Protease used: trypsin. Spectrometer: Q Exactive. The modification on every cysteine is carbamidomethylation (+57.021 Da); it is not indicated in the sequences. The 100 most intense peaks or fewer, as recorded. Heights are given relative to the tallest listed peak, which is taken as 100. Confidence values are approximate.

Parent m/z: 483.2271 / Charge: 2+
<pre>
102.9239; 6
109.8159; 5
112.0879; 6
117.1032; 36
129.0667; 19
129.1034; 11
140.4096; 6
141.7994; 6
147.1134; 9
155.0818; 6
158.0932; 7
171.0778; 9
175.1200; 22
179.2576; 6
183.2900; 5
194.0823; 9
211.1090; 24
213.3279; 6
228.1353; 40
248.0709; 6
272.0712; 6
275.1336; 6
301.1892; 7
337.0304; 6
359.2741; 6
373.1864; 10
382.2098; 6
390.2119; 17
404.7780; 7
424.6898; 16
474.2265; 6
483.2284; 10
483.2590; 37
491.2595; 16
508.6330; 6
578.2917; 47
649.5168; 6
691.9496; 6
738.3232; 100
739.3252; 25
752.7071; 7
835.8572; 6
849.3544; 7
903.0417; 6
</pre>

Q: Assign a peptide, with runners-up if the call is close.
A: VQCSTSGAR
Confidence: confident

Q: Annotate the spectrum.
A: 112.0879 = immonium R-NH3, 129.0667 = int. GA, 158.0932 = y_1-NH3+, 175.1200 = y_1+, 211.1090 = b_2-NH3+, 228.1353 = b_2+, 248.0709 = int. CS, 373.1864 = y_4-NH3+, 390.2119 = y_4+, 424.6898 = y_8-H2O++, 474.2265 = p-H2O++, 483.2284 = p++, 491.2595 = y_5+, 578.2917 = y_6+, 738.3232 = y_7+, 739.3252 = y_7+ iso1, 849.3544 = y_8-NH3+

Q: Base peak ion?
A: That peak, m/z 738.3232, is y_7+: the last 7 residues (CSTSGAR), charge 1+.

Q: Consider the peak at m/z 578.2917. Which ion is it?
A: The peak at m/z 578.2917 belongs to y_6+, i.e. the last 6 residues (STSGAR), charge 1+.